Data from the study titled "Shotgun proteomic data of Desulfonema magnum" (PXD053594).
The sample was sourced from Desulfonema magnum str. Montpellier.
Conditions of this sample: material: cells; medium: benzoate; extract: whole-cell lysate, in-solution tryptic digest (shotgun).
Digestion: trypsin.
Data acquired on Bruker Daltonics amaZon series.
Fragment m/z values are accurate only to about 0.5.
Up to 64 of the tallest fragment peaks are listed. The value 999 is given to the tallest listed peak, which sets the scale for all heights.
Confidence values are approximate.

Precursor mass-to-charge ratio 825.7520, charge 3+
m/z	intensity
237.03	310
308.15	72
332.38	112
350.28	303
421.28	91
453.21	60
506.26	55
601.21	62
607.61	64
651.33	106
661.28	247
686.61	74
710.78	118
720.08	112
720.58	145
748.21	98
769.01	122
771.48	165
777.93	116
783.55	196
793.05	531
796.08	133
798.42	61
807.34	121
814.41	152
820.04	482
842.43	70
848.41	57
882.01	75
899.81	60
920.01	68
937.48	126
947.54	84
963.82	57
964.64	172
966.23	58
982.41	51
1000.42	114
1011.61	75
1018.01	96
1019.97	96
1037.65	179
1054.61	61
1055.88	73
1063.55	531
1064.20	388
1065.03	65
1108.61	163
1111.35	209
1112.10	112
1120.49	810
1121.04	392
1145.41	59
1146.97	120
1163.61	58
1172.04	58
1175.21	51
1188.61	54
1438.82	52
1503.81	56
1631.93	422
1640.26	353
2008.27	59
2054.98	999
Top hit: VHIAPC(cam)IMDHC(cam)HYKEPIINK
Est. probability: 0.90
Elemental formula: C109H171N31O29S3; Calculated monoisotopic mass: 2474.2021 Da; Share of listed intensity explained: 49%; Backbone bonds with an ion: 8 of 19; Source protein: CGGC domain-containing protein (dnm_011430, A0A975GLT2); Order taken from the database: P5-C6, I7-D9, C11-K14, E15-K20
Identified fragments: 237.03 [b_2] | 332.38 [b_3-H2O] | 350.28 [b_3] | 421.28 [b_4] | 651.33 [y_10++] | 720.08 [y_11++] | 793.05 [y_19+++] | 820.04 [precursor-H2O+++] | 882.01 [b_14++] | 899.81 [y_14++] | 937.48 [b_15-H2O++] | 1037.65 [b_9] | 1054.61 [y_17-H2O++] | 1063.55 [y_17++] | 1111.35 [y_18-H2O++] | 1120.49 [y_18++] | 1188.61 [y_19++] | 1438.82 [y_11] | 2054.98 [y_16]